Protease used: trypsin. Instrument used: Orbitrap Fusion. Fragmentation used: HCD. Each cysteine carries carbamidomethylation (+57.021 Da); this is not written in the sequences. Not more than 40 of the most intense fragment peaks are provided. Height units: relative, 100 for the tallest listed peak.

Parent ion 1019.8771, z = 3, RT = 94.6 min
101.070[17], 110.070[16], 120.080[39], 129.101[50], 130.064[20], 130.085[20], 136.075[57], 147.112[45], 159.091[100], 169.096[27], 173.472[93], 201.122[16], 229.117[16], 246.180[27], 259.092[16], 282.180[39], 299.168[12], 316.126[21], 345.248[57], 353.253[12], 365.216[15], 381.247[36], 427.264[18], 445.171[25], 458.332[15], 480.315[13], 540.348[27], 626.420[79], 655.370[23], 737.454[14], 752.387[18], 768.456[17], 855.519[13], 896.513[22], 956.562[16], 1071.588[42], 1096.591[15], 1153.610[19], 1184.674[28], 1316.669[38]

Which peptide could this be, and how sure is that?
KAQVIDLQAEGYWEELLDTTQPAIVVK [near certain]

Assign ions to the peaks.
101.070	immonium Q
129.101	y1-H2O
130.085	y1-NH3
136.075	immonium Y
147.112	y1
159.091	immonium W
169.096	PA internal
201.122	ID-CO internal
229.117	ID internal
246.180	y2
259.092	EE internal
282.180	PAI internal
299.168	AQV internal
316.126	WE internal
345.248	y3
381.247	PAIV internal
427.264	b4
445.171	WEE internal
458.332	y4
480.315	PAIVV internal
540.348	b5
626.420	y6
655.370	b6
737.454	y7-NH3
768.456	b7
855.519	y8
896.513	b8
956.562	y9
1071.588	y10
1096.591	b10
1153.610	b11
1184.674	y11
1316.669	b12

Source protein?
F-box only protein 2 (FBXO2, Q9UK22), residues 178 to 204.

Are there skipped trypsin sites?
1 altogether: after K1.

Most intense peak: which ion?
The ion immonium W accounts for m/z 159.091: the immonium ion of tryptophan.